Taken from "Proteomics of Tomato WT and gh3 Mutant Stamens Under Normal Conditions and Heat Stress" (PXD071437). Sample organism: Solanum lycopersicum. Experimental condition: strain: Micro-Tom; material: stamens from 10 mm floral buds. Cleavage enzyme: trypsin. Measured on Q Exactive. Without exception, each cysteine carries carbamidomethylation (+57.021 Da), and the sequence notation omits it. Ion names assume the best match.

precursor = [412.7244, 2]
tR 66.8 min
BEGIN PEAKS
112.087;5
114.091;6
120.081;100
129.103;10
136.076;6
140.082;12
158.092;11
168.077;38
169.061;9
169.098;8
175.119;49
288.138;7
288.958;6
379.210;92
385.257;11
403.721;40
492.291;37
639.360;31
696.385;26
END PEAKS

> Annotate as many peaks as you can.
ion	m/z
immonium R-NH3	112.09
immonium F	120.08
a(2)	158.09
b(2)-H2O	168.08
b(2)-NH3	169.06
y(1)	175.12
y(3)	379.21
prec-H2O 2+	403.72
y(4)	492.29
y(5)	639.36
y(6)	696.39

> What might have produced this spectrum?
1. QGFLGFR [0.99]

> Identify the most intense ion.
The ion at m/z 120.081 is immonium F, corresponding to the immonium ion of phenylalanine.

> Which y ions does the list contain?
y1, y3, y4, y5 and y6.